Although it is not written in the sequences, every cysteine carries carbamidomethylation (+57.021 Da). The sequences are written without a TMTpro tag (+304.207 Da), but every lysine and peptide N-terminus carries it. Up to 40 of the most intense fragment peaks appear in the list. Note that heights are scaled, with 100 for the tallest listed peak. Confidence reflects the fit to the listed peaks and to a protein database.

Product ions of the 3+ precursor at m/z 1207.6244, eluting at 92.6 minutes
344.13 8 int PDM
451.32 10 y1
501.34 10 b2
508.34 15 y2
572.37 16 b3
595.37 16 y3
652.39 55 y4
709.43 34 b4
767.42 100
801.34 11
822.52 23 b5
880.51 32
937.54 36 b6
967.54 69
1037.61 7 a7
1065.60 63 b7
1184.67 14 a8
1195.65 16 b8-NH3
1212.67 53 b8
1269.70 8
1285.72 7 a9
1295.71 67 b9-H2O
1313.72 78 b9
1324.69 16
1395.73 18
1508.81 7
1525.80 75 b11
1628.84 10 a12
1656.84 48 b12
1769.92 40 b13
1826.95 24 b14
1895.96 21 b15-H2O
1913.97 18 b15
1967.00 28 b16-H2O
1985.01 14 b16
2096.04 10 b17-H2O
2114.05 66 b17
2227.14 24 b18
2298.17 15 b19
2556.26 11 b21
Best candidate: PVAHIDQFTPDMLGSAELAEEVSLNGSGK
Estimated confidence: medium, 75%
Could also be: VPAHIDQFTPDMLGSAELAEEVSLNGSGK (very low, 25%)
These differ by one swap of neighbours.

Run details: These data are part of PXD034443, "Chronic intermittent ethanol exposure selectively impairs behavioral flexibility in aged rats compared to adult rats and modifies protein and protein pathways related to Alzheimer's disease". The sample is from Rattus norvegicus. Sample details: material: hippocampus; time: aged (70 weeks old at start); tmt mix: ethanol gavage and water gavage rats; fraction: 20. The protein sample was treated with trypsin for digestion. The measurements were made on Q Exactive HF.